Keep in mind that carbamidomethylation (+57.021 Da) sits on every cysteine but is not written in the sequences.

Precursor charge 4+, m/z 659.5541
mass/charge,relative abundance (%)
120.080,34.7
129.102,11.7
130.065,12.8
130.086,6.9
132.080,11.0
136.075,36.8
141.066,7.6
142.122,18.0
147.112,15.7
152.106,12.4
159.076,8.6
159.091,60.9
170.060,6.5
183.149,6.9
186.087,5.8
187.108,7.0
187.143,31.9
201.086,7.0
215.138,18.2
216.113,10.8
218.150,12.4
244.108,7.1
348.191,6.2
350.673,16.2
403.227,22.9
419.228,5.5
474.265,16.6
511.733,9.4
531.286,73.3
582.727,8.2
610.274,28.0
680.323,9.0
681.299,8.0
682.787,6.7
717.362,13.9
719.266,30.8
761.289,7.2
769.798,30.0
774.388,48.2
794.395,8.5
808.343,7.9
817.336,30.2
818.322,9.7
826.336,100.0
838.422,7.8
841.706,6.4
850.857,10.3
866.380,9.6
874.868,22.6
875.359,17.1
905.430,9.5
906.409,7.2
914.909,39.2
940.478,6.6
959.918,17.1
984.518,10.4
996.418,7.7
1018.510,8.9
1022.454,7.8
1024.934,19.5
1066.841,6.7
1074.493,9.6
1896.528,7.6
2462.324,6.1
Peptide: LTGTDVGYPGGFWFDPLGWGAGGAAK with a calcium ion in place of two protons (+37.947 Da) (unlocalised), very likely
Observed mass: 2634.187 Da
Fragment annotation: 120.080 imm. F | 129.102 y1-H2O | 130.086 y1-NH3 | 136.075 imm. Y | 141.066 int(TG-H2O) | 147.112 y1 | 159.076 int(TG) | 159.091 imm. W | 186.087 int(GAG) | 187.143 a2 | 215.138 b2 | 216.113 int(GW-CO) | 218.150 y2 | 244.108 int(GW) | 350.673 y8-NH3^2+ | 403.227 y5 | 474.265 y6 | 531.286 y7 | 717.362 y8 | 774.388 y9 | 866.380 y17^2+ | 914.909 y18^2+ | 984.518 y11 | 1024.934 y20^2+ | 1074.493 y21^2+

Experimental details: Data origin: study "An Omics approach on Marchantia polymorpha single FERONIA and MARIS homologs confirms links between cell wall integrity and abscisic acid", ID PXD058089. The origin of the sample is Marchantia polymorpha. Experimental condition: run type: fraction series; material: thallus with rhizoids; pooled conditions: Tak-1, Tak-2, Mpfer-1, Mpmri-1; extract: strong cation exchange fractionation; fraction: SCX fraction 8. Enzyme: trypsin. MS2 spectra: HCD, acquired on Q Exactive Plus.